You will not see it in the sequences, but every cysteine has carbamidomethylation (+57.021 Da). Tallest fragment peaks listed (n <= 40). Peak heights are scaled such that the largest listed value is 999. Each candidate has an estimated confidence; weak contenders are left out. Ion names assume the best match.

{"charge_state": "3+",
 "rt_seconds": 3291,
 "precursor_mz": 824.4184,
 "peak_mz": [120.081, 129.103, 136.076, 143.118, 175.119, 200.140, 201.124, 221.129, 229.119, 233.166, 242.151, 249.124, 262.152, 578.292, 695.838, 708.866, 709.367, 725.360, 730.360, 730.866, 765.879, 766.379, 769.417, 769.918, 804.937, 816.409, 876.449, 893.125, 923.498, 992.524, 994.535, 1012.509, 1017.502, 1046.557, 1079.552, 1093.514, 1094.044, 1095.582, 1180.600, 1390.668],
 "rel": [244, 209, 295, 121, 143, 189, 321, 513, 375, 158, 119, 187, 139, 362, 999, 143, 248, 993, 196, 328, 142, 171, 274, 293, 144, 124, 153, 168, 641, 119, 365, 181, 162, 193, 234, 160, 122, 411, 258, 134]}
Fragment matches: 175.119 -> y1 +R | 262.152 -> y2 +S | 578.292 -> y5 +NTT | 725.360 -> y6 +F | 923.498 -> y8 +VV | 994.535 -> y9 +A | 1095.582 -> y10 +T | 229.119 -> b2 +VE | 876.449 -> b7 | 1046.557 -> b9 +GL | 730.360 -> b13-18^2 | 765.879 -> b14-18^2 | 201.124 -> a2 | 120.081 -> Imm-F | 136.076 -> Imm-Y | 730.866 -> b13-18^2 iso1 | 766.379 -> b14-18^2 iso1
Candidate: VENYKELGLNSETAVVFNTTSR, very likely, 90%
Mods: none
Explained intensity: 51%
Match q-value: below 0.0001
Precursor neutral mass: 2470.233 Da
Stretches of unproven order: V1-E2, N3-L7, G8-L9, N10-E12, N18-T20

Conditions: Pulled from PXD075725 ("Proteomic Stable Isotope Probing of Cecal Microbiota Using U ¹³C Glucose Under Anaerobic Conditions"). The sample: organism: mouse cecal microbiota; treatment: 100% U-13C glucose labelling; medium: deoxygenated M9 medium with 0.3 g/L sodium thioglycolate; setting: anaerobic incubation. The protease used was trypsin. Fragmentation: HCD; instrument: Orbitrap Fusion Lumos.